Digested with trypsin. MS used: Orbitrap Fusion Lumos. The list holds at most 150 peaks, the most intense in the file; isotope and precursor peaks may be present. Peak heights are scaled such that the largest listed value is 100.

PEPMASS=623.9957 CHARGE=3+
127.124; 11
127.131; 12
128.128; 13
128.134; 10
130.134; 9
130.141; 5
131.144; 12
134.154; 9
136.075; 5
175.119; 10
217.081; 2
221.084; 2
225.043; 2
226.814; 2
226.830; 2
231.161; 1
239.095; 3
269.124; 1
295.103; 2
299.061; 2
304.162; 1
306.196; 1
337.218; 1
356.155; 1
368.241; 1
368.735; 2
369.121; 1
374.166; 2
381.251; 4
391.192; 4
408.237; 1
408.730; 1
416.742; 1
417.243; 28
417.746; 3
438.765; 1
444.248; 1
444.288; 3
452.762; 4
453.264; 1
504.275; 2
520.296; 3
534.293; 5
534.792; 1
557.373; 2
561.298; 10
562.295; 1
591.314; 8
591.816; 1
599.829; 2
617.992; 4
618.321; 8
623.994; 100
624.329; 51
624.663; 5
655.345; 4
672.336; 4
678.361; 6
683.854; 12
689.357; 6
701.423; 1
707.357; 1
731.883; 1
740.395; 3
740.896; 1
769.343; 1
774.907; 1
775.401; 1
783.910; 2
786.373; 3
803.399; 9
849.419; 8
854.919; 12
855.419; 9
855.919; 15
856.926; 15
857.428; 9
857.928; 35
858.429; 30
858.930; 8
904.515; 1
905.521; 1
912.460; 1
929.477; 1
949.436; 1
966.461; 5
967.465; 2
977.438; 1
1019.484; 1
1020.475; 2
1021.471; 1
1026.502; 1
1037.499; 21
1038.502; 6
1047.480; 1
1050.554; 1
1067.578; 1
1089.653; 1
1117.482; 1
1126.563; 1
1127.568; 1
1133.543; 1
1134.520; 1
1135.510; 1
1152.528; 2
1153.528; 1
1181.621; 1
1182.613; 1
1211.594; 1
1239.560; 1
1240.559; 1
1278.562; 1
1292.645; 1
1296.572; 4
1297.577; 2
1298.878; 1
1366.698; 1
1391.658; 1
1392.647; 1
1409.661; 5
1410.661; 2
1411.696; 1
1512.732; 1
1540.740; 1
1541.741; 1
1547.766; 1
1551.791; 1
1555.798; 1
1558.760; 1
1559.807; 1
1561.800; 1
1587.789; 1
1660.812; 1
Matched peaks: 175.119 is y1 +R; 304.162 is y2 +E; 391.192 is y3 +S; 504.275 is y4 +L; 561.298 is y5 +G; 689.357 is y6 +Q; 803.399 is y7 +N; 966.461 is y8 +Y; 1037.499 is y9 +A; 1152.528 is y10 +D; 1239.560 is y11 +S; 1296.572 is y12 +G; 1409.661 is y13 +I; 231.161 is b1++ +[+304.2071]-R; 417.243 is b5++; 904.515 is b6 +A; 452.762 is b6++; 1067.578 is b7 +Y; 534.293 is b7++; 1181.621 is b8 +N; 591.314 is b8++; 655.345 is b9++ +Q; 1366.698 is b10 +G; 683.854 is b10++; 740.395 is b11++ +L; 783.910 is b12++ +S; 374.166 is y3-NH3; 672.336 is y6-NH3; 786.373 is y7-NH3; 949.436 is y8-NH3; 1019.484 is y9-H2O; 1020.475 is y9-NH3; 1134.520 is y10-H2O; 1135.510 is y10-NH3; 1278.562 is y12-H2O; 1391.658 is y13-H2O; 1392.647 is y13-NH3; 557.373 is b2-NH3; 701.423 is b4-NH3; 408.237 is b5-H2O++; 408.730 is b5-NH3++; 444.248 is b6-NH3++; 1050.554 is b7-NH3; 1292.645 is b9-NH3; 731.883 is b11-NH3++; 774.907 is b12-H2O++; 775.401 is b12-NH3++; 617.992 is precursor-H2O+++; 618.321 is precursor-NH3+++; 623.994 is precursor+++; 217.081 is internal SE; 136.075 is imm. Y; 127.124 is reporter ion; 127.131 is reporter ion; 128.128 is reporter ion; 128.134 is reporter ion; 130.134 is reporter ion; 130.141 is reporter ion; 131.144 is reporter ion; 134.154 is reporter ion; 417.746 is b5++ isotope; 453.264 is b6++ isotope; 534.792 is b7++ isotope; 591.816 is b8++ isotope; 624.329 is precursor+++ isotope; 624.663 is precursor+++ 2nd isotope; 740.896 is b11++ isotope; 905.521 is b6 isotope; 967.465 is y8 isotope; 1021.471 is y9-NH3 isotope; 1038.502 is y9 isotope; 1153.528 is y10 isotope; 1240.559 is y11 isotope; 1297.577 is y12 isotope; 1410.661 is y13 isotope
Peptide candidates:
1. [+304.2071]-RIGSDAYNQGLSER, confident
PTMs: a TMTpro tag on the N-terminus
Chemical formula: C72[13C]7H129N23[15N]2O27
Precursor error: -0.7 ppm
Matched intensity: 69%
Cleavages seen: 13 of 13
Termini: one end was not made by the enzyme